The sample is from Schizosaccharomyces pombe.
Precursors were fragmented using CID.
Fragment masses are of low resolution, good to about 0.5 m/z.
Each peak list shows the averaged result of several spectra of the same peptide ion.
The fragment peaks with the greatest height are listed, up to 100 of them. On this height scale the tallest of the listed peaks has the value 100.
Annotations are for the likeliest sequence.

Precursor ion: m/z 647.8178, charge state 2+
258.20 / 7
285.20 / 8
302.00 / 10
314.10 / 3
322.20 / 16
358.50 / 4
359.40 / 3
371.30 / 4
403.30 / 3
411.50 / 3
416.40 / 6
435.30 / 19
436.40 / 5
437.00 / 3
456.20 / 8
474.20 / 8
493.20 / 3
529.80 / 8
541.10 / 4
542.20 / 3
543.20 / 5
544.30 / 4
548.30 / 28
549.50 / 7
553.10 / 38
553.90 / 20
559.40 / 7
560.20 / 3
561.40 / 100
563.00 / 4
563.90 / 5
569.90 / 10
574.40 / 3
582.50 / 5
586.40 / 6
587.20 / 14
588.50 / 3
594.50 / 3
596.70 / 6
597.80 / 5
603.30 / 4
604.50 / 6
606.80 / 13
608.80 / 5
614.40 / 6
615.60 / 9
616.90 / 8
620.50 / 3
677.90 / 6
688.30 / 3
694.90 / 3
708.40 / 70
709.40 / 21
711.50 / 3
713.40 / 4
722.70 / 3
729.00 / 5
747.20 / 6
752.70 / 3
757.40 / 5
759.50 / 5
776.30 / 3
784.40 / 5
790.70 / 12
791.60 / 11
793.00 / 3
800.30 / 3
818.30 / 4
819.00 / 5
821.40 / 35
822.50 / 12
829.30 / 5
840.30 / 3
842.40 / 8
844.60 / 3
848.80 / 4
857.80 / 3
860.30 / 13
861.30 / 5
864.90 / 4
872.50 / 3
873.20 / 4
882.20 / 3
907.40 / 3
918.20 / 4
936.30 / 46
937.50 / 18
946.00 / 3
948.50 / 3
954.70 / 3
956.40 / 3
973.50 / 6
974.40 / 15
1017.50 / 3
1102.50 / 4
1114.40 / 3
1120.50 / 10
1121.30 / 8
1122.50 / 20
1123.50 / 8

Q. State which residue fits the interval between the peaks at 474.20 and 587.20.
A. A residue mass of 113.08, that of leucine or isoleucine (L/I), matches the observed gap of 113.00.

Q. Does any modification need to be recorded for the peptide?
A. Yes. On the peptide: carbamidomethylation on C6 and oxidation on M9.

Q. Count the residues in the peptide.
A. The peptide is 10 residues long.

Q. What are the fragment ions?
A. 322.20 y2 +M(ox)R | 435.30 y3 +I | 548.30 y4 +L | 708.40 y5 +C(cam) | 821.40 y6 +L | 936.30 y7 +D | 1122.50 y8 +W | 474.20 b4 | 587.20 b5 +L | 747.20 b6 +C(cam) | 860.30 b7 +L | 973.50 b8 +I | 1120.50 b9 +M(ox) | 456.20 b4-H2O | 842.40 b7-H2O | 1102.50 b9-H2O | 436.40 y3 13C | 709.40 y5 13C | 822.50 y6 13C | 861.30 b7 13C | 1121.30 b9 13C | 1123.50 y8 13C

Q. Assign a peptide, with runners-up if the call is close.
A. TAWDLC(cam)LIM(ox)R
How sure: 99%
Competing matches: none found

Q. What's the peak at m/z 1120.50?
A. For m/z 1120.50, the assignment is b9: the first 9 residues (TAWDLCLIM), charge 1+.

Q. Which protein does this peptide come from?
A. Ornithine aminotransferase car2 (car2, Q9P7L5), residues 374 to 383.